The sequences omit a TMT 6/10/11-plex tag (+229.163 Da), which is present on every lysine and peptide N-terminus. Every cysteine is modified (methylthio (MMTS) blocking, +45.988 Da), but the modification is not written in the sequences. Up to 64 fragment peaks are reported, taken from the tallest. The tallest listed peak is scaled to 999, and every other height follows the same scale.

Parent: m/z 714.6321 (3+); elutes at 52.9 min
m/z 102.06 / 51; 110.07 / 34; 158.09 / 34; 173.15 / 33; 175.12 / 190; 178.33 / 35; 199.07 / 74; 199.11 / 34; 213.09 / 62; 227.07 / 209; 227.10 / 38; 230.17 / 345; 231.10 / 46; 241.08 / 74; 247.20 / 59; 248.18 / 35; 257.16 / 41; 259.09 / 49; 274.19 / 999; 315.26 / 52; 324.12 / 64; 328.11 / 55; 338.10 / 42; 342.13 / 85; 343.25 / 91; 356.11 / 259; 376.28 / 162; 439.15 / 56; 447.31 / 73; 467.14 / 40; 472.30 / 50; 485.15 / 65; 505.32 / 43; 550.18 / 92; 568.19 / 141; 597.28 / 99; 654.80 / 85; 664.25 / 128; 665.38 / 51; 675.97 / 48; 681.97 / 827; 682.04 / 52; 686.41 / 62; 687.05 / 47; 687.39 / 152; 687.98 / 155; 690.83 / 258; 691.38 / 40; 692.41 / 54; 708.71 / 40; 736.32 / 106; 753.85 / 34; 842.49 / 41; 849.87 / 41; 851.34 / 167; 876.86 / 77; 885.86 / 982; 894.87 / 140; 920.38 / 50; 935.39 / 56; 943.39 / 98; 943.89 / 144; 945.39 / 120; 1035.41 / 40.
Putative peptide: IECDDKGDGS(ph)CDVR
Probability: 99%
Next best: -
Mods: phosphorylation on S10
Theoretical neutral mass: 2140.8704 Da
Matched intensity: 57%
Bond coverage: 7 of 13
Residues whose order the peaks leave open: C3-D4, K6-D8, G9-D12
Interpreted peaks: imm(E) = 102.06, y1-NH3 = 158.09, y1 = 175.12, cleaved tag = 230.17, y2-NH3 = 257.16, y2 = 274.19, a1 = 315.26, b1 = 343.25, b2 = 472.30, y9-H3PO4 2+ = 597.28, y10-H3PO4 2+ = 654.80, y6-H3PO4 = 664.25, precursor-H3PO4 3+ = 681.97, b8 2+ = 690.83, b4 = 736.32, b10-H3PO4 2+ = 753.85, b5 = 851.34, b12-H3PO4 2+ = 885.86

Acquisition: Species of origin: Mus musculus. Experimental condition: strain: C57BL/6J; material: quadriceps muscle; extract: TiO2 phosphopeptide enrichment (acetyl-lysine flow-through); sex: male; mixed groups: young, aged, aged + Corylin, pooled reference. The digesting enzyme was trypsin. The peptides were measured on Orbitrap Fusion Lumos.